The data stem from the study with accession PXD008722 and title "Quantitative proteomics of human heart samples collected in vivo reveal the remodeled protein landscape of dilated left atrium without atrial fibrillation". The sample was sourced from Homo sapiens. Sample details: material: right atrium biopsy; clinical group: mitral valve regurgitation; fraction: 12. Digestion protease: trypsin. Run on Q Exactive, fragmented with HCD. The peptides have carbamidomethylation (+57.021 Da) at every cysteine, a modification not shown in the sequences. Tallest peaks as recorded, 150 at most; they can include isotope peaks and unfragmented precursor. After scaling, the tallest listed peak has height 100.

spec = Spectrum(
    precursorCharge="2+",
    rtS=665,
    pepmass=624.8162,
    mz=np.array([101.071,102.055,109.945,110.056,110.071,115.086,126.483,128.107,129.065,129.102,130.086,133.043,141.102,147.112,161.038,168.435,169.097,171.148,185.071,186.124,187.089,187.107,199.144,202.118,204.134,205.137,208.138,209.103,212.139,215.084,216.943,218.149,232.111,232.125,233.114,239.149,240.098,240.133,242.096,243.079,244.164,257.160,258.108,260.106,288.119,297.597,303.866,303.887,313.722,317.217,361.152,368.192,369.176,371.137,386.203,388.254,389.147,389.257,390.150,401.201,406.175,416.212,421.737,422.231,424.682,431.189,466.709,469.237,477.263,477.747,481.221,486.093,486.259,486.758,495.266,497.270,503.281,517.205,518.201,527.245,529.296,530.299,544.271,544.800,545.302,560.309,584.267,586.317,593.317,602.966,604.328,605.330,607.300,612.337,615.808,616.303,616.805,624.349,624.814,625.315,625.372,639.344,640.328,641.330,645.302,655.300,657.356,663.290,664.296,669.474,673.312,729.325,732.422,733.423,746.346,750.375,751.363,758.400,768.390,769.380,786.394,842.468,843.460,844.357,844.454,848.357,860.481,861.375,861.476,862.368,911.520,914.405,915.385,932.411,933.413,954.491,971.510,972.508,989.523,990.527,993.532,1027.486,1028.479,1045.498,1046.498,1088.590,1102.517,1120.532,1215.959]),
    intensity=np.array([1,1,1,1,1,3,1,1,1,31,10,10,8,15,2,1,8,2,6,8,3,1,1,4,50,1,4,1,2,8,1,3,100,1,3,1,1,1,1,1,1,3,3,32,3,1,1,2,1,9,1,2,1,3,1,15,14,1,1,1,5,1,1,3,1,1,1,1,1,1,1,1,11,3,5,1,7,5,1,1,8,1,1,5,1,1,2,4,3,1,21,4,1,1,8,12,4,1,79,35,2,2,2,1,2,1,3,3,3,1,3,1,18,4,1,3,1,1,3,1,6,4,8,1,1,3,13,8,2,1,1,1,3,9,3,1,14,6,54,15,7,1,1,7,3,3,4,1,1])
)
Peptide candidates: {"CVEQKTDALGK": "99%"}
PTMs: only the fixed ones; Formula: C51H89N15O19S; Bonds covered: 10 of 10; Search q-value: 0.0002; Protein: ATP synthase mitochondrial F1 complex assembly factor 1 (ATPAF1, Q5TC12); Precursor neutral mass: 1247.618 Da; Order not shown by the fragments: none
Marked peaks:
imm(Q)	101.071
imm(E)	102.055
y1-18	129.102
y1-17	130.086
a1	133.043
y1	147.112
y2-18	186.124
y2-17	187.107
y2	204.134
y2 M+1	205.137
a2	232.111
a2 M+1	233.114
internal EQ-18	240.098
b2-18	242.096
internal QK	257.160
internal EQ	258.108
b2	260.106
internal TDA	288.119
y3	317.217
a3	361.152
internal EQK-18	368.192
b3-18	371.137
internal EQK	386.203
y4	388.254
b3	389.147
y4 M+1	389.257
b3 M+1	390.150
internal TDAL	401.201
internal KTDA	416.212
y8-18(2+)	421.737
y8-17(2+)	422.231
b7(2+)	431.189
b8(2+)	466.709
y5-17	486.259
y9(2+)	495.266
y5	503.281
b4	517.205
y10(2+)	544.800
y10(2+) M+1	545.302
y6-18	586.317
y6	604.328
y6 M+1	605.330
precursor-18(2+)	615.808
precursor-17(2+)	616.303
precursor-17(2+) M+1	616.805
precursor(2+)	624.814
precursor(2+) M+1	625.315
b5	645.302
b6-17	729.325
y7	732.422
y7 M+1	733.423
b6	746.346
y8-18	842.468
y8-17	843.460
y8	860.481
b7	861.375
b8-18	914.405
b8-17	915.385
b8	932.411
b8 M+1	933.413
y9-18	971.510
y9-18 M+1	972.508
y9	989.523
y9 M+1	990.527
b9-18	1027.486
b9	1045.498
b9 M+1	1046.498
y10	1088.590
b10	1102.517